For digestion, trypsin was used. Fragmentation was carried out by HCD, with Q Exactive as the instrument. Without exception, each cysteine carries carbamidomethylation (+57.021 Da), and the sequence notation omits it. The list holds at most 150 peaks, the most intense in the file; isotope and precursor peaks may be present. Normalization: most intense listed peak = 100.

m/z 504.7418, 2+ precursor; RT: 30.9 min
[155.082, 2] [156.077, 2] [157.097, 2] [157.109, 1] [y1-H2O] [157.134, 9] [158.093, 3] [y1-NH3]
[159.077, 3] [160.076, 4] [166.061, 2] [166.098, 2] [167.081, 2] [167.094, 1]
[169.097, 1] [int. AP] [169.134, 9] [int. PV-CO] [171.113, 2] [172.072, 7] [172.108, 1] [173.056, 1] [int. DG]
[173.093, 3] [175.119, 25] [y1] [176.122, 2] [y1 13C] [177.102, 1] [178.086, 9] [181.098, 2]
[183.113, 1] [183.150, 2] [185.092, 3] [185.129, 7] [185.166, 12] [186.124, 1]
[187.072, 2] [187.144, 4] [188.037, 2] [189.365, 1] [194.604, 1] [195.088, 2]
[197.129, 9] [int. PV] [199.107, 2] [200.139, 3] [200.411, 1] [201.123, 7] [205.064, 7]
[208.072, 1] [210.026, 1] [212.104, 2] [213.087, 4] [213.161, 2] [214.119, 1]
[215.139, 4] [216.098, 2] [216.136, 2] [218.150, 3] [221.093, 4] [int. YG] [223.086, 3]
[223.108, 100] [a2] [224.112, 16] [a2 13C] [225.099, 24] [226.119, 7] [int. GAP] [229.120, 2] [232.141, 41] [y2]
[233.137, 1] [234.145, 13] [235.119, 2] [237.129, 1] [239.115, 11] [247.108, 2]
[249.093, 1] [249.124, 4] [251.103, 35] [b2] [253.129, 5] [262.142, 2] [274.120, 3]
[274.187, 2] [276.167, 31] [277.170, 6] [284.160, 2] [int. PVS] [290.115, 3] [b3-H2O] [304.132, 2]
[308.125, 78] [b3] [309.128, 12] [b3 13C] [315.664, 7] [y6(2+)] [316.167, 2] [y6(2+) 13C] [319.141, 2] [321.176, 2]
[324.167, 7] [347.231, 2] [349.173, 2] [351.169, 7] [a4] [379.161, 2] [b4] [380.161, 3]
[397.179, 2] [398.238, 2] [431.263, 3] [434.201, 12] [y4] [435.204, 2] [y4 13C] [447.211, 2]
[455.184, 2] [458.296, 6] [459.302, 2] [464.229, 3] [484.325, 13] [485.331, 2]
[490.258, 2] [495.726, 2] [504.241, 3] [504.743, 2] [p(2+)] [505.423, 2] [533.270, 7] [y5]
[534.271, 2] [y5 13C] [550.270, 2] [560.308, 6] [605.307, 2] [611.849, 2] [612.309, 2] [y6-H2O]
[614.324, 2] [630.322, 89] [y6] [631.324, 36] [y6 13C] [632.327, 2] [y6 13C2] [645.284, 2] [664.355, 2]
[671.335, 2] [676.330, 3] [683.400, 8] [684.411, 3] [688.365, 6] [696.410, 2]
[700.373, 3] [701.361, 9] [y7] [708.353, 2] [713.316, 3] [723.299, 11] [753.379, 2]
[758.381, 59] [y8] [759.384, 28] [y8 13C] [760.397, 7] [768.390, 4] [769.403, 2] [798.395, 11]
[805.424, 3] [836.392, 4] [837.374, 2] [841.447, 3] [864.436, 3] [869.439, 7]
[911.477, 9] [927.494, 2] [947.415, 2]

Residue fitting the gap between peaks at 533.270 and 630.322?
A residue mass of 97.053, that of proline (P), matches the observed gap of 97.052.

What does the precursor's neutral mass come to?
Result 1007.469 Da; calc: (m/z − 1.00728) × 2.

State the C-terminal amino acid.
R = arginine.

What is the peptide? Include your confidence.
SYGAPVSDGR (confidence 0.99)

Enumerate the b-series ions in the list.
b2, b3 and b4.